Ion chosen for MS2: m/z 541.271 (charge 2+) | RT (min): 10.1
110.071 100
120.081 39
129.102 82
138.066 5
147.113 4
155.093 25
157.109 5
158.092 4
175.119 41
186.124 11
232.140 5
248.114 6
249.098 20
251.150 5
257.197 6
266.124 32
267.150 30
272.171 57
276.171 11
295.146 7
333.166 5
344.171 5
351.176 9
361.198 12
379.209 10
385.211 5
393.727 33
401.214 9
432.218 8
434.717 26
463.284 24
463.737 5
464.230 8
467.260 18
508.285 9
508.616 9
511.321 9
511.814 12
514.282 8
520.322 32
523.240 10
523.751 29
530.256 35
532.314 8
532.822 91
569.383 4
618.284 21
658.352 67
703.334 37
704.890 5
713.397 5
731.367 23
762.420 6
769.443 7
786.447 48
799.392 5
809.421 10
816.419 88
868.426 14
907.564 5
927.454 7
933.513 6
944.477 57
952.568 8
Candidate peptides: {"HQLYPMHR": 0.98}
PTMs: none; Matched intensity: 33%; Bonds covered: 4 of 7; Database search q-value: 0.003; Taxon: Akkermansia muciniphila; Measured neutral mass: 1080.527 Da
Interpreted peaks: imm. H (110.071), y6 (816.419), y7 (944.477), y1 (175.119), y5 (703.334), b2 (266.124), b2-NH3 (249.098), b3-H2O (361.198), y4-NH3 (523.240), b3 (379.209), y7-NH3++ (464.230), y7-NH3 (927.454), b2-H2O (248.114), y6-NH3 (799.392), y1-H2O (157.109), y1-NH3 (158.092)

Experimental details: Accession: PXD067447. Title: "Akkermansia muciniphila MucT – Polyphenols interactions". The sample was taken from Akkermansia muciniphila ATCC BAA-835. Proteolytic enzyme: trypsin. Instrument and fragmentation method: Orbitrap Exploris 480, HCD.